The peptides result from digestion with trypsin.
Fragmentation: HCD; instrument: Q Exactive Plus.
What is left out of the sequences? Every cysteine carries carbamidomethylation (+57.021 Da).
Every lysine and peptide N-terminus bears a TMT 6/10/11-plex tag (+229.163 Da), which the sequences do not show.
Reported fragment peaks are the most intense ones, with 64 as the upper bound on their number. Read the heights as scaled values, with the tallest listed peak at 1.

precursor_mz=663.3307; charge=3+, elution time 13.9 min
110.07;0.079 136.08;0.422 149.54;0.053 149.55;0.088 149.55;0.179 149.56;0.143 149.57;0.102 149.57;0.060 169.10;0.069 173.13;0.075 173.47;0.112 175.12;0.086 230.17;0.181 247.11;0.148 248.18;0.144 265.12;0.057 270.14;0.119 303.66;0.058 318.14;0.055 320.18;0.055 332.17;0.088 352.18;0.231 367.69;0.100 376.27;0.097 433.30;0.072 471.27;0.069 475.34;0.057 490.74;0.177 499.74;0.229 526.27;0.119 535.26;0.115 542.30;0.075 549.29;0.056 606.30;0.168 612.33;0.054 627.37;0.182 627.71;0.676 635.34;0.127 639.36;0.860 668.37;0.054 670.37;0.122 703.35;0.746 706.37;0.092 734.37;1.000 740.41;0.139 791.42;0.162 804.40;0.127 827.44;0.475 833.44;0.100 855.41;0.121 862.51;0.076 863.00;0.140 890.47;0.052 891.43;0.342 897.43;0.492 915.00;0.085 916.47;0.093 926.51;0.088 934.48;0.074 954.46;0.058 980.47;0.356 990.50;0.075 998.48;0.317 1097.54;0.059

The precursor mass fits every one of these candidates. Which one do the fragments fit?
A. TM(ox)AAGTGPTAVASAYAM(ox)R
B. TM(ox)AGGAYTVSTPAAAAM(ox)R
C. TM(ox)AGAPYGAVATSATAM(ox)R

(B)

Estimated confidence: 0.99
Peak identities: immonium Y at 136.08 | PA internal at 169.10 | y(1) at 175.12 | tag ion at 230.17 | YT-18 internal at 247.11 | YT internal at 265.12 | TPA internal at 270.14 | y(7)-64^2 at 320.18 | y(7)^2 at 352.18 | y(5)-64 at 471.27 | y(5) at 535.26 | y(6)-64 at 542.30 | b(3) at 549.29 | y(7)-64 at 639.36 | b(6)-64 at 670.37 | y(7) at 703.35 | a(6) at 706.37 | b(6) at 734.37 | y(8)-64 at 740.41 | y(8) at 804.40 | y(9)-64 at 827.44 | b(7)-64 at 833.44 | y(9) at 891.43 | b(7) at 897.43 | y(10)-64 at 926.51 | b(8)-64 at 934.48 | b(8)-18 at 980.47 | y(10) at 990.50 | b(8) at 998.48 | b(9) at 1097.54